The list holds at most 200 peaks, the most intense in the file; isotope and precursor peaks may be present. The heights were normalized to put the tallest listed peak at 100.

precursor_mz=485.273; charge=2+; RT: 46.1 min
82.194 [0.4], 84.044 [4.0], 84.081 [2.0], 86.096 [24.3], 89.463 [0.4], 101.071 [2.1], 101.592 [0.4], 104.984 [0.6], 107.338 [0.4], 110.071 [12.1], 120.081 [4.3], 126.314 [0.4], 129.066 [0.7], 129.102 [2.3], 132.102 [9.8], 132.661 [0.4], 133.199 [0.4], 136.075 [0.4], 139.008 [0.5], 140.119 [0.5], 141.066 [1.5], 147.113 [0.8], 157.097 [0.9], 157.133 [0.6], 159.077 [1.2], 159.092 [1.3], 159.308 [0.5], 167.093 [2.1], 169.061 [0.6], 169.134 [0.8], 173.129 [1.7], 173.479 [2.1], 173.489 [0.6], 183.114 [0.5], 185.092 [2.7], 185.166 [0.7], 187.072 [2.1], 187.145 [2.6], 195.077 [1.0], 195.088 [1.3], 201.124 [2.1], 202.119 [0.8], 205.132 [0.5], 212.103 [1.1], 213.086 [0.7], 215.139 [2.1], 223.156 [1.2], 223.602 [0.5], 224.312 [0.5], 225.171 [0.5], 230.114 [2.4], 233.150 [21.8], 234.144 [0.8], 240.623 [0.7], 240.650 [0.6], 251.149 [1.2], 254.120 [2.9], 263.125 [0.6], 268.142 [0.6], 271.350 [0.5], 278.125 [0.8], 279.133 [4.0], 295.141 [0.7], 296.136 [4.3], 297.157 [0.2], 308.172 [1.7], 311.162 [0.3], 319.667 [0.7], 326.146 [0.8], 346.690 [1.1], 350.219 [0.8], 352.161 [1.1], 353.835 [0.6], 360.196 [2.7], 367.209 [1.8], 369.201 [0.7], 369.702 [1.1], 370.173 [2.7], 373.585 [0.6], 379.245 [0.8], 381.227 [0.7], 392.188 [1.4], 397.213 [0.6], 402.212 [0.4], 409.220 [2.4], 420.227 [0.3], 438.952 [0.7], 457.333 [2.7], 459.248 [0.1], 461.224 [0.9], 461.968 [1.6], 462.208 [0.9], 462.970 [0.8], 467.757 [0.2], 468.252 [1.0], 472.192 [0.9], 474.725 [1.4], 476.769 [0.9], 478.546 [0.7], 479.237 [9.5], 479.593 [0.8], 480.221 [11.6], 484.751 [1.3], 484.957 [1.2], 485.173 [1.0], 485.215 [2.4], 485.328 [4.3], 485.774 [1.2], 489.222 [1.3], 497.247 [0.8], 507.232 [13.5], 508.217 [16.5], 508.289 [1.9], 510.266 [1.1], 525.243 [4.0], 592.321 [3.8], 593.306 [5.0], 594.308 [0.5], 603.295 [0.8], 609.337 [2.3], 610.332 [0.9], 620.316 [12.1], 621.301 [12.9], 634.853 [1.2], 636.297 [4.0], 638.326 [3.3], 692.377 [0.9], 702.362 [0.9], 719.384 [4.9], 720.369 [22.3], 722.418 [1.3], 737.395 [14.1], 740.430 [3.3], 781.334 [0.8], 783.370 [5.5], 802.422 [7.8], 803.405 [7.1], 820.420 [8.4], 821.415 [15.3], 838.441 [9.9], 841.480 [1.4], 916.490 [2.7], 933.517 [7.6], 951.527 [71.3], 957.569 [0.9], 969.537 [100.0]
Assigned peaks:
mz,ion
132.102,y1
233.150,y2
740.430,y7
841.480,y8
230.114,b2
525.243,b5
263.125,b5^2
638.326,b6
319.667,b6^2
737.395,b7
369.201,b7^2
838.441,b8
215.139,y2-18
722.418,y7-18
212.103,b2-18
213.086,b2-17
370.173,b4-18
507.232,b5-18
508.217,b5-17
254.120,b5-18^2
620.316,b6-18
621.301,b6-17
719.384,b7-18
720.369,b7-17
360.196,b7-18^2
821.415,b8-17
101.071,a1
202.119,a2
497.247,a5
610.332,a6
969.537,precursor
141.066,internal-TG-18
159.077,internal-TG
167.093,internal-GH-28
173.129,internal-VT-28
183.114,internal-VT-18
195.088,internal-GH
201.124,internal-VT
223.156,internal-HI-28
251.149,internal-HI
278.125,internal-TGH-18
296.136,internal-TGH
308.172,internal-GHI
350.219,internal-HIV
409.220,internal-TGHI
84.044,imm(Q-17)
86.096,imm(L/I)
110.071,imm(H)
First choice: QTTGHIVTL
Probability correct: 99%
Next best: nothing close
Mods: none
Formula: C42H72N12O14
Intensity explained: 60%
Bonds covered: 6 of 8
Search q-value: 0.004
From protein: Brefeldin A-inhibited guanine nucleotide-exchange protein 1 (ARFGEF1, Q9Y6D6)
Position in protein: 1299-1307
Organism: Homo sapiens
Observed mass: 968.531 Da
Order not fixed by the main ion series: T3-H5

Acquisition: The sample was prepared from Homo sapiens. HLA-I complexes from SK-N-MC/HLA-A*02:01 cells were immunoprecipitated (bb7.2 then w6/32) and acid-eluted. Peptides were fractionated on monolithic C18 RP-HPLC into pools, then analysed label-free on an Orbitrap Fusion. Sample details: run type: fraction series; strain: SK-N-MC expressing HLA-A*02:01; material: cells; health: Ewing sarcoma; treatment: untreated; extract: HLA class I peptides (bb7.2 immunoprecipitation); fraction: 8. The peptides went into the measurement without being digested by a protease. Run on Orbitrap Fusion.